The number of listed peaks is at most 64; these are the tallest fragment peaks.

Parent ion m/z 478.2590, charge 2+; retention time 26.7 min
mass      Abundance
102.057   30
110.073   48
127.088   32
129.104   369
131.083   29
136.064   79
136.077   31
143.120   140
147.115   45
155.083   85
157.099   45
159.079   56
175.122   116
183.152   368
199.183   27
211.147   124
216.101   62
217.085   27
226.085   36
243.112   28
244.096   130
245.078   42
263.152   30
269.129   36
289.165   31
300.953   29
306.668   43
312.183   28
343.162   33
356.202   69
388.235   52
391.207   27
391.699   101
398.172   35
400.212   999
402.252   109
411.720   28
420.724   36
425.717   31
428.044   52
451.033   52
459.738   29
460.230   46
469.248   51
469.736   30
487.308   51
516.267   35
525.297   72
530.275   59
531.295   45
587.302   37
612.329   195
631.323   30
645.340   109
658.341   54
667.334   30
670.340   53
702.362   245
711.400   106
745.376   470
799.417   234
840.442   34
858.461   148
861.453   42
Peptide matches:
* GVPGNEGAVR, 0.99
Elemental formula: C39H66N14O14
Calculated monoisotopic mass: 954.4883 Da
Precursor mass error: +15.8 ppm
Matched intensity: 48%
Cleavages seen: 6 of 9
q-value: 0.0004
Residues whose order the peaks leave open: G1-V2, G7-V9
Assigned peaks: 175.122 is y1+, 402.252 is y4+, 531.295 is y5+, 645.340 is y6+, 702.362 is y7+, 799.417 is y8+, 400.212 is y8++, 157.099 is b2+, 391.207 is y8-H2O++, 391.699 is y8-NH3++, 129.104 is a2+, 469.248 is p-H2O++, 127.088 is PG-CO internal, 155.083 is PG internal, 216.101 is NE-CO internal, 226.085 is NE-H2O internal, 244.096 is NE internal, 269.129 is PGN internal, 398.172 is PGNE internal, 102.057 is imm E

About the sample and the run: Recorded for this sample: material: bacterial cells; medium: meat simulation medium; time: exponential growth phase. Proteolysis was carried out with trypsin. Instrument: Q Exactive HF-X; fragmentation: HCD.